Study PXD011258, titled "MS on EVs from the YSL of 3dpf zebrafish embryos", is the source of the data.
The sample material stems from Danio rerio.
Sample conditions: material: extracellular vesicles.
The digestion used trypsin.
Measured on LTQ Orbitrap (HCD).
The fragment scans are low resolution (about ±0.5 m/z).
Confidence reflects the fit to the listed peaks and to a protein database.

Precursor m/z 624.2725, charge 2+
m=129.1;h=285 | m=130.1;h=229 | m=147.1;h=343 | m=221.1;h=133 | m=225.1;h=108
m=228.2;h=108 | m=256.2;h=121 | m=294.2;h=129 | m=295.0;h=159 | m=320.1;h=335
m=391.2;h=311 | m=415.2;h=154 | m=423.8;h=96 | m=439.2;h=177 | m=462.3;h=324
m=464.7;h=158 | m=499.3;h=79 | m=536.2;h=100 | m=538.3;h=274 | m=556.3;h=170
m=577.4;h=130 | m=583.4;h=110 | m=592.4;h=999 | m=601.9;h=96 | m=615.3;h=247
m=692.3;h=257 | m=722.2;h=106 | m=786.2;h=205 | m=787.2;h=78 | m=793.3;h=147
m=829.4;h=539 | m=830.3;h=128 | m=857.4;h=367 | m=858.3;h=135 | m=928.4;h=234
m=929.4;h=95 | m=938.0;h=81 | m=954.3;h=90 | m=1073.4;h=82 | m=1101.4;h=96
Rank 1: [+57.0215]-DM[+15.9949]VHDDAPFK (more likely than not); else D[+57.0215]M[+15.9949]VHDDAPFK (less likely)
The fragments leave the site open.
Fragment ions, taking the likeliest candidate:
y7 829.4
b7 857.4
y1 147.1
b2 320.1
y4 462.3
y3 or a3 391.2
y1-H2O 129.1
b4-H2O 538.3
y6 692.3
p-H2O++ 615.3
y8 928.4
b6 786.2
b4 556.3
y8++ 464.7
y7++ 415.2
b7 isotope 858.3
y5 577.4
y2 294.2
y7 isotope 830.3
b9 1101.4
y8 isotope 929.4
b8 954.3
b6 isotope 787.2